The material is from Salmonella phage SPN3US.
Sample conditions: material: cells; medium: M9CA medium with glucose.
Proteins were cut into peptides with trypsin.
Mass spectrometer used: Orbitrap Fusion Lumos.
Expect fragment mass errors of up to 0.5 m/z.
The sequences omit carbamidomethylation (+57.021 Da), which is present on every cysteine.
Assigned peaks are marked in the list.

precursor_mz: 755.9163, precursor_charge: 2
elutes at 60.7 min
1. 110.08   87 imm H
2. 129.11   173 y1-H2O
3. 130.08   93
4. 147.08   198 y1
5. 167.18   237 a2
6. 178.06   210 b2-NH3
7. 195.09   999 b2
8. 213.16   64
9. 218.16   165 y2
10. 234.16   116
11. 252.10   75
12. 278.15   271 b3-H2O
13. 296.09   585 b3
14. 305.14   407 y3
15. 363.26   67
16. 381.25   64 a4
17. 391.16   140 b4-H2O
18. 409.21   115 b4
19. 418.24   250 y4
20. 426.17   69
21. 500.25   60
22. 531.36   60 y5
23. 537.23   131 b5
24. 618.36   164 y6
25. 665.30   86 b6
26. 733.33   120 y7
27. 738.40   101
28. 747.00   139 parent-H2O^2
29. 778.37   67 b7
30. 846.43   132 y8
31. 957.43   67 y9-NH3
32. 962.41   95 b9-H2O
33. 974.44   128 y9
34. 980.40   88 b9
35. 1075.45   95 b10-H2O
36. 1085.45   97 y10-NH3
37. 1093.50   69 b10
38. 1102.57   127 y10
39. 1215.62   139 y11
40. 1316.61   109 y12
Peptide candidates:
1) GHTLQQLDSIISAK - confident, 99%
Elemental formula: C65H111N19O22
Error: +1.9 ppm
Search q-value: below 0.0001
Measured neutral mass: 1509.818 Da